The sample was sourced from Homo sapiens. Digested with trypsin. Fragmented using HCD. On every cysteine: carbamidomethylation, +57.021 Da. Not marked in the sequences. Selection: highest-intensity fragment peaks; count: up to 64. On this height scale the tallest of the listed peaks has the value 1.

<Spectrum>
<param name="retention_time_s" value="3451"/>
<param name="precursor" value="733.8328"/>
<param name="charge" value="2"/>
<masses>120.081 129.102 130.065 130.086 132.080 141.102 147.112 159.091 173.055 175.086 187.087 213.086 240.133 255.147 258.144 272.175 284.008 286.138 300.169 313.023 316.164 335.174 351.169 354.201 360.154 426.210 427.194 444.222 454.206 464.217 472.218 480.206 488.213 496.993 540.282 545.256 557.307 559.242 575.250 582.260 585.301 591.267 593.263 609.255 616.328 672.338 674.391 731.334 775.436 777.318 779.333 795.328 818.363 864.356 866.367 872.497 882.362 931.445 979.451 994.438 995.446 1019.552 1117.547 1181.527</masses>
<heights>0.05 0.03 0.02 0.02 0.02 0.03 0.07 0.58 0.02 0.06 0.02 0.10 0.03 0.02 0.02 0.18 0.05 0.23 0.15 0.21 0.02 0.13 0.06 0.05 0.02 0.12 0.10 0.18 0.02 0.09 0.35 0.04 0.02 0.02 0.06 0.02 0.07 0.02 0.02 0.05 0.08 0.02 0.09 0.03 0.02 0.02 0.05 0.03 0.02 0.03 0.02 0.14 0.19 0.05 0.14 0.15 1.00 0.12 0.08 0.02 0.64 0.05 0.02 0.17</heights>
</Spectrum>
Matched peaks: {"y1-H2O": 129.102, "y1-NH3": 130.086, "y1": 147.112, "imm(W)": 159.091, "b2": 173.055, "a3": 258.144, "int. LW-CO": 272.175, "b3": 286.138, "int. LW": 300.169, "y3": 351.169, "a4": 444.222, "b4-H2O": 454.206, "b4": 472.218, "y4": 480.206, "y5-CH4SO": 545.256, "a5": 557.307, "y9-H2O 2+": 582.260, "b5": 585.301, "y9 2+": 591.267, "y5": 609.255, "b6": 672.338, "y6-CH4SO": 731.334, "y6-H2O": 777.318, "y6": 795.328, "y7-CH4SO": 818.363, "y7-H2O": 864.356, "y7": 882.362, "y8-CH4SO": 931.445, "y8": 995.446, "y9": 1181.527}
Hits:
1) GDLWISWEEGM[+15.9949]K | highly likely
Mods: oxidation on M11; Formula: C66H95N15O21S; Theoretical neutral mass: 1465.6548 Da; Mass error: -2.5 ppm; Matched intensity: 70%; From protein: Cryptochrome-1 (CRY1, Q16526); Position in protein: 368-379; Organism: Homo sapiens; Observed mass: 1465.651 Da; Residues whose order the peaks leave open: G1-D2, G10-M11